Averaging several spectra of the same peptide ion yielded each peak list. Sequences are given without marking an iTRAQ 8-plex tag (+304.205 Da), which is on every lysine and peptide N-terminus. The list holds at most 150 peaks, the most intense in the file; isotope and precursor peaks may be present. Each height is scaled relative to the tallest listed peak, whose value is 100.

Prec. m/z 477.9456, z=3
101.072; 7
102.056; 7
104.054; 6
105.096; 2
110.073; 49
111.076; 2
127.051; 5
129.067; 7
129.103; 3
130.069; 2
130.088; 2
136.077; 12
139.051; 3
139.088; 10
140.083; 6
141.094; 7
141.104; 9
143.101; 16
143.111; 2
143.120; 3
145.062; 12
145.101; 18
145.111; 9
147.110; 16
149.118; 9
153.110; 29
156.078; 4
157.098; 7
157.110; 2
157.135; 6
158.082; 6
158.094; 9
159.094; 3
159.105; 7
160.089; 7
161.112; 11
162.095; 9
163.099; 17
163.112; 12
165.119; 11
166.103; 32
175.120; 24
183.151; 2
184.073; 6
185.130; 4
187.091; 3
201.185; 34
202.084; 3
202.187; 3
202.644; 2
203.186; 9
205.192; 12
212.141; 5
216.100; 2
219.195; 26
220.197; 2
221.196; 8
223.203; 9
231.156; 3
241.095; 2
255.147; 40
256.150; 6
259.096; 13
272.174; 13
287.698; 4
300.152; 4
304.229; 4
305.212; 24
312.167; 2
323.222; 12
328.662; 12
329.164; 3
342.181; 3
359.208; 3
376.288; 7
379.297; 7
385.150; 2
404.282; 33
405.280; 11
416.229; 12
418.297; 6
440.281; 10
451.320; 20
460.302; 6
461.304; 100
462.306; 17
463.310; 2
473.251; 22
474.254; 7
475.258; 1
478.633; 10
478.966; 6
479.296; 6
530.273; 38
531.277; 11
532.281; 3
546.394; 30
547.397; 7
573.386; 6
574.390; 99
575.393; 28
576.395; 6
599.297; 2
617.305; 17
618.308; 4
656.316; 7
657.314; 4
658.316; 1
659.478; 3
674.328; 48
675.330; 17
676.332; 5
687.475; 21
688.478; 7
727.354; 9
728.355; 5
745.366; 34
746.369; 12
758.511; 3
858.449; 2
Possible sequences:
  VGLIAGSGGGSPR, 0.99
PTMs: only the fixed ones; Theoretical neutral mass: 1430.8148 Da; Cleavages seen: 12 of 12; From protein: 3-oxoacyl-[acyl-carrier-protein] synthase 1 (fabB, P0A953); Taxon: Escherichia coli
Fragment ions: b2 = 461.304, b3 = 574.390, y8 = 674.328, y2-NH3 = 255.147, y6 = 530.273, y9 = 745.366, b1 = 404.282, a3 = 546.394, b3 isotope = 575.393, whole tag = 305.212, y1 = 175.120, y5 = 473.251, b4 = 687.475, y8 isotope = 675.330, b2 isotope = 462.306, y7 = 617.305, y2 = 272.174, y4 = 416.229, y9 isotope = 746.369, y8-H2O++ = 328.662, int. GS = 145.062, b1 isotope = 405.280, y6 isotope = 531.277, y1-NH3 = 158.094, y9-H2O = 727.354, int. AG = 129.067, a3 isotope = 547.397, int. AG-CO = 101.072, b4 isotope = 688.478, y8-H2O = 656.316, y5 isotope = 474.254, a1 = 376.288, y2-NH3 isotope = 256.150, int. GSG-H2O = 184.073, b3 2nd isotope = 576.395, int. IA-CO = 157.135, y8 2nd isotope = 676.332, int. GS-H2O = 127.051, y9-H2O isotope = 728.355, y7 isotope = 618.308, int. IA = 185.130, y8-H2O isotope = 657.314, y7-H2O++ = 300.152, a4 = 659.478, y3 = 359.208, y3-NH3 = 342.181, int. GSG = 202.084, y8-H2O++ isotope = 329.164, y6 2nd isotope = 532.281, b5 = 758.511, y10 = 858.449, b2 2nd isotope = 463.310, y7-H2O = 599.297, int. AGS = 216.100, y1-H2O = 157.110, y5 2nd isotope = 475.258, y8-H2O 2nd isotope = 658.316

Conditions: The specimen is from Escherichia coli. Frag. method: HCD.